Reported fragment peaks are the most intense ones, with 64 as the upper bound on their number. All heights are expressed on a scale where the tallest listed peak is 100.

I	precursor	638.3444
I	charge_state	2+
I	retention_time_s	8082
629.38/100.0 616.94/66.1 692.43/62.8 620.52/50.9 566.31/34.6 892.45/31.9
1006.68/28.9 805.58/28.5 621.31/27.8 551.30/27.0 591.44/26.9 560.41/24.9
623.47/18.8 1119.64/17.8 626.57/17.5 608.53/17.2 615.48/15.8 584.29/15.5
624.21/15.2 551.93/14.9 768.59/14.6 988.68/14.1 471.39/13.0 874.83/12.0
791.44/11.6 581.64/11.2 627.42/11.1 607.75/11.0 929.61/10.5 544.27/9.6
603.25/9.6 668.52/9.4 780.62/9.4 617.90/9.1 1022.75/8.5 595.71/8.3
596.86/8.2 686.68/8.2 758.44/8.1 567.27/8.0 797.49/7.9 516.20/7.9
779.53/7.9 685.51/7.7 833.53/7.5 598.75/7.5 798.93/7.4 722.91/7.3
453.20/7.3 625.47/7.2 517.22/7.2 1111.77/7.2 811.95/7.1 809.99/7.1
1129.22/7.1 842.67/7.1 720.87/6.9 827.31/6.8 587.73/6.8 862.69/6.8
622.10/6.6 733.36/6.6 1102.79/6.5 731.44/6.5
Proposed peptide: [+43.0058]-LLNSLTDESLK (0.90)
Modified residues: carbamylation on the N-terminus; Error: +1.9 ppm; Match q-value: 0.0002; Protein: Uncharacterized protein YrdA (yrdA, O07079); Species: Bacillus subtilis; Residues the ladder does not order: D7-E8, S9-K11
What each peak is: {"b4": 471.39, "y10^2": 560.41, "b5": 584.29, "y5": 591.44, "p-H2O^2": 629.38, "b6-NH3": 668.52, "b6": 685.51, "y6": 692.43, "y7": 805.58, "y8": 892.45, "b8": 929.61, "y9": 1006.68, "b10-H2O": 1111.77, "y10": 1119.64}

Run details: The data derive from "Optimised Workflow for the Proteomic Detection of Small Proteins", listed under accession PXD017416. Sample: Bacillus subtilis subsp. subtilis str. 168. The sample: strain: 168 trp+; material: cells; extract: Lys-C digest; method: LTQ Orbitrap Elite, CID. The method of fragmentation was CID. Fragment m/z values are accurate only to about 0.5.